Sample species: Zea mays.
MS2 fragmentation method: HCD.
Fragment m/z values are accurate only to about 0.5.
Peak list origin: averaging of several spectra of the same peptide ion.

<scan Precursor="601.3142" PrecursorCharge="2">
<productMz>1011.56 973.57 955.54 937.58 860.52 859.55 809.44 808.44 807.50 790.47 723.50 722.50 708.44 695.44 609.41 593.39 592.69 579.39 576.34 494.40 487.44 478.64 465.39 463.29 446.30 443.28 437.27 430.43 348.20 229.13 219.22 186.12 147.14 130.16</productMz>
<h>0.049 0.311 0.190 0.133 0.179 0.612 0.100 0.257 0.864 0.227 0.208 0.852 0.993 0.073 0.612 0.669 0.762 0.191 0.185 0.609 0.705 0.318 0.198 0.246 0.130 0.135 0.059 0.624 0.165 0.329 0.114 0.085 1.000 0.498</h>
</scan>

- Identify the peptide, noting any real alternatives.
  - DLNHIDVFTK (almost certain, 99%)

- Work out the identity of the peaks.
  130.16 [y1-NH3] | 147.14 [y1] | 229.13 [b2] | 430.43 [y7++] | 463.29 [b4-NH3] | 487.44 [y8++] | 494.40 [y4] | 576.34 [b5-NH3] | 592.69 [prec-H2O++] | 593.39 [b5] | 609.41 [y5] | 708.44 [b6] | 722.50 [y6] | 723.50 [y6 isotope] | 790.47 [b7-NH3] | 807.50 [b7] | 808.44 [b7 isotope] | 859.55 [y7] | 860.52 [y7 isotope] | 937.58 [b8-NH3] | 955.54 [y8-H2O] | 973.57 [y8]

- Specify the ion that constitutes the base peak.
  m/z 147.14, ion y1, the last residue (K), charge 1+.

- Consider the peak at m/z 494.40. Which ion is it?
  The ion observed at m/z 494.40 is y4. It represents the last 4 residues (VFTK), charge 1+.

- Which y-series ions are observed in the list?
  y1, y4, y5, y6, y7 and y8.

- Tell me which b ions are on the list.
  b2, b5, b6 and b7.